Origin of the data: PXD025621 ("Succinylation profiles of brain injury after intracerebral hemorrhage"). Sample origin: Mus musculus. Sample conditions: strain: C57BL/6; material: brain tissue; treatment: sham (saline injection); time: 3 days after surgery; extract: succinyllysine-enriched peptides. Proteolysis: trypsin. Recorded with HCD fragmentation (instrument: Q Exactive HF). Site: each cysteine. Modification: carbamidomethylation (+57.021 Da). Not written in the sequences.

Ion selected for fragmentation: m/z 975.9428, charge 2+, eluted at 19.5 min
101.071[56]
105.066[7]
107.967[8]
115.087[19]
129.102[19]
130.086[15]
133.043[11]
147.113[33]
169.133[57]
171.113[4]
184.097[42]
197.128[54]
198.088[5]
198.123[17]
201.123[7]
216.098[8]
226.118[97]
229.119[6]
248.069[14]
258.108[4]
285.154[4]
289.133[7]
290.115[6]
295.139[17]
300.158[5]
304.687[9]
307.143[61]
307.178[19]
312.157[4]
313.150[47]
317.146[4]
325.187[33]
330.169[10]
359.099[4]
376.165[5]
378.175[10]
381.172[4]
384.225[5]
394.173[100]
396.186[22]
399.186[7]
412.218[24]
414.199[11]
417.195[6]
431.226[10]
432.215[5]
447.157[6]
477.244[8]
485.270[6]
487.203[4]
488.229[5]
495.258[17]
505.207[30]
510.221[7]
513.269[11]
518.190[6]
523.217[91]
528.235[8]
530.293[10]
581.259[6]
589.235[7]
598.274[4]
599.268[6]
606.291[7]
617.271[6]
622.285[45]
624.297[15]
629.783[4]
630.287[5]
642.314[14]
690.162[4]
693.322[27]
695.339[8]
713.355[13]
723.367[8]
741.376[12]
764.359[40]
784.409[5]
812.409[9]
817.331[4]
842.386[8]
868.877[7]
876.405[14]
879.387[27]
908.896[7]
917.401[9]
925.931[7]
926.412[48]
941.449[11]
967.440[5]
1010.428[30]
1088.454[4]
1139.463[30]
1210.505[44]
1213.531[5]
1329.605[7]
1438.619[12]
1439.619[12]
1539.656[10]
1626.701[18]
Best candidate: VPQSTK(+100.02)AEMDAAVESCK (0.99)
Mods: succinylation on K6; Chemical formula: C79H131N21O32S2; Calculated mass: 1949.8710 Da; Precursor error: +0.0 ppm; Explained intensity: 79%; Cleavages seen: 16 of 16; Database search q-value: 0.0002; Taxon: Mus musculus; Neutral mass: 1949.871 Da
Ions assigned: immonium Q at 101.07; y1-H2O at 129.10; y1-NH3 at 130.09; immonium C(cam) at 133.04; y1 at 147.11; a2 at 169.13; internal-AV at 171.11; b2 at 197.13; internal-QS-H2O at 198.09; internal-PQ-CO at 198.12; internal-VE-CO at 201.12; internal-QS at 216.10; internal-PQ at 226.12; internal-VE at 229.12; internal-SC at 248.07; internal-DAA at 258.11; y2-H2O at 289.13; y2-NH3 at 290.12; internal-PQS-H2O at 295.14; y2 at 307.14; b3-H2O at 307.18; internal-PQS at 313.15; internal-QST at 317.15; b3 at 325.19; y3-H2O at 376.17; a4 at 384.23; y3 at 394.17; internal-STK(+100.02)-H2O at 399.19; b4 at 412.22; internal-PQST at 414.20; internal-STK(+100.02) at 417.20; internal-AEMD at 447.16; a5 at 485.27; b5-H2O at 495.26; y4-H2O at 505.21; b5 at 513.27; y4 at 523.22; b9-NH3 2+ at 528.24; y5 at 622.29; b11 2+ at 629.78; b11 2+ isotope at 630.29; y6 at 693.32; b6-H2O at 723.37; b6 at 741.38; y7 at 764.36; b7 at 812.41; y15-H2O 2+ at 868.88; y8 at 879.39; y16-H2O 2+ at 917.40; y16 2+ at 926.41; b8 at 941.45; y9 at 1010.43; y10 at 1139.46; y11 at 1210.51; b12 at 1329.61; y12 at 1438.62; y12 isotope at 1439.62; y13 at 1539.66; y14 at 1626.70